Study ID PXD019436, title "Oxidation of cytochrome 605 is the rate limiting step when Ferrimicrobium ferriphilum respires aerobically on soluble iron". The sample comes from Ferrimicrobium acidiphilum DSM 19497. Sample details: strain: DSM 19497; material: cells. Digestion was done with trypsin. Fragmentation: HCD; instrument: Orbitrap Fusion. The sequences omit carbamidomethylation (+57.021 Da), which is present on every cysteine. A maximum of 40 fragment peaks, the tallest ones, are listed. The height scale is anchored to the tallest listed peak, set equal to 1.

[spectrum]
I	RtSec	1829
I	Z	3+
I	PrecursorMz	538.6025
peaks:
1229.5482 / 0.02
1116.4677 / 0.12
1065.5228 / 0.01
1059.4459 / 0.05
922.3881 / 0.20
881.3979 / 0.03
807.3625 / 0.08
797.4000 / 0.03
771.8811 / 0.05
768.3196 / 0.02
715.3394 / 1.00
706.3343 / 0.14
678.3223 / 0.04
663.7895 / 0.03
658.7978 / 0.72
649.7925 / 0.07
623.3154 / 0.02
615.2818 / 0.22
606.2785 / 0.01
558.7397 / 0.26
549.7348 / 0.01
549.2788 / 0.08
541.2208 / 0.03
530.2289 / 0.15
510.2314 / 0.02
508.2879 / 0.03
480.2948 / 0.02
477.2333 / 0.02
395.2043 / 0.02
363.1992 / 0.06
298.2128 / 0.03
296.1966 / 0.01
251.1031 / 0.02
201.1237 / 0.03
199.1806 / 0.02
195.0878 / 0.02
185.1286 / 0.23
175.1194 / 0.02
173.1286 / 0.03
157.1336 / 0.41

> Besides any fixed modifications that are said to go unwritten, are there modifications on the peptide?
Nope.

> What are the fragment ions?
175.1194: y1 +R
363.1992: y3 +ST
549.2788: y4 +W
678.3223: y5 +E
807.3625: y6 +E
922.3881: y7 +D
1059.4459: y8 +H
530.2289: y8++
1116.4677: y9 +G
558.7397: y9++
1229.5482: y10 +L
615.2818: y10++
658.7978: y11++ +S
715.3394: y12++ +L
771.8811: y13++ +L
185.1286: b2 +AL
298.2128: b3 +L
1065.5228: b10
549.7348: y9-H2O++
606.2785: y10-H2O++
649.7925: y11-H2O++
706.3343: y12-H2O++
157.1336: a2
173.1286: internal LS-CO
195.0878: internal GH
201.1237: internal LS
395.2043: internal SLGH

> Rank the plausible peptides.
ALLSLGHDEEWSTR
Conf.: firm

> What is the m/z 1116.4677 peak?
The ion y9 accounts for m/z 1116.4677: the last 9 residues (GHDEEWSTR), charge 1+.

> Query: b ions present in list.
b2, b3 and b10.

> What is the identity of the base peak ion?
It is y12++ at m/z 715.3394: the last 12 residues (LSLGHDEEWSTR), charge 2+.

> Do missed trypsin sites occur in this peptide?
No missed cleavages.